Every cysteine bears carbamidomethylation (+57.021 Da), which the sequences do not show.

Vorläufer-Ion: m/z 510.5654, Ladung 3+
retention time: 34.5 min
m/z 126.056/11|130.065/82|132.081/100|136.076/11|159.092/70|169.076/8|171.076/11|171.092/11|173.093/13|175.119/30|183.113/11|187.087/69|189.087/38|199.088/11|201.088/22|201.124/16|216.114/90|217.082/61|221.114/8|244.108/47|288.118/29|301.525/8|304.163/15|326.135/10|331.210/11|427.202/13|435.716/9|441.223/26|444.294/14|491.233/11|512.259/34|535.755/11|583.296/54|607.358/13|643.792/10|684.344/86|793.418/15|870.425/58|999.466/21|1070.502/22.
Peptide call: GWSEAEWTAAHER
Estimated confidence: confident
PTMs: none | Elemental formula: C67H92N20O22 | Calculated mass: 1528.6695 Da | Share of listed intensity explained: 65% | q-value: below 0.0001 | Precursor neutral mass: 1528.674 Da | Stretches of unproven order: G1-W2, S3-E4
Peak annotations: {"a2+": 216.11, "y6+": 684.34, "immonium W": 159.09, "internal SE": 217.08, "y7+": 870.43, "y5+": 583.30, "b2+": 244.11, "internal SE-CO": 189.09, "y4+": 512.26, "y1+": 175.12, "internal SEA": 288.12, "y3+": 441.22, "y9+": 1070.50, "internal EA": 201.09, "y8+": 999.47, "y2+": 304.16, "internal TA": 173.09, "y7-NH3++": 427.20, "y8-H2O++": 491.23, "y9++": 535.76, "y11++": 643.79, "y7++": 435.72, "y3++": 221.11}

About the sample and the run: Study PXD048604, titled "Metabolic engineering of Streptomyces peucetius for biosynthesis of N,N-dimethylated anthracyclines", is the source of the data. The biological material was derived from Streptomyces peucetius subsp. caesius. The proteins underwent trypsin digestion. The peptide ions were fragmented by HCD; the mass spectrometer was Q Exactive HF.